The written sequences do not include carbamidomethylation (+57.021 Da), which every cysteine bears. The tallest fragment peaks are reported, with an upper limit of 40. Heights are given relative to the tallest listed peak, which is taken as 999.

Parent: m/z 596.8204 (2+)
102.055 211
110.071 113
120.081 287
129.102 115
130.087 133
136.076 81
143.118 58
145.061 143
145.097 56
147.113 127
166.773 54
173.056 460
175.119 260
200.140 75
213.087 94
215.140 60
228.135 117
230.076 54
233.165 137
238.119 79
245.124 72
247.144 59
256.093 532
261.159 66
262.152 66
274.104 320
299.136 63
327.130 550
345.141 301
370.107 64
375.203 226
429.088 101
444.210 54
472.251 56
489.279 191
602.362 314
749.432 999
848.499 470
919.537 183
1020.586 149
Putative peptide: (carb)-ETAVFINISR
Reliability: 99%
Modified residues: carbamylation on the N-terminus | Molecular formula: C52H85N15O17 | Precursor mass error: +1.2 ppm | Source protein: Glyoxylate reductase/hydroxypyruvate reductase (GRHPR, Q9UBQ7) | Location: 236-245 | Organism: Homo sapiens | Precursor neutral mass: 1191.626 Da | Residues whose order the peaks leave open: N7-I8
Peak annotations:
102.055 211 imm(E)
110.071 113 ?
120.081 287 imm(F)
129.102 115 ?
130.087 133 ?
136.076 81 ?
143.118 58 ?
145.061 143 a1
145.097 56 ?
147.113 127 ?
166.773 54 ?
173.056 460 b1
175.119 260 y1
200.140 75 IN-CO internal
213.087 94 ?
215.140 60 ?
228.135 117 IN internal
230.076 54 ?
233.165 137 FI-CO internal
238.119 79 ?
245.124 72 y2-NH3
247.144 59 VF internal
256.093 532 b2-H2O
261.159 66 FI internal
262.152 66 y2
274.104 320 b2
299.136 63 ?
327.130 550 b3-H2O
345.141 301 b3
370.107 64 ?
375.203 226 FIN internal
429.088 101 ?
444.210 54 b4
472.251 56 y4-NH3
489.279 191 y4
602.362 314 y5
749.432 999 y6
848.499 470 y7
919.537 183 y8
1020.586 149 y9

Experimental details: Sample species: Homo sapiens. Recorded for this sample: clinical group: histologically normal; time: adult; material: CD4+ T cells; extract: basic reversed-phase peptide fractionation; method: basic reversed-phase fractionation, LTQ Orbitrap Velos; fraction: 12. Enzyme used for proteolysis: trypsin. Ions fragmented via HCD.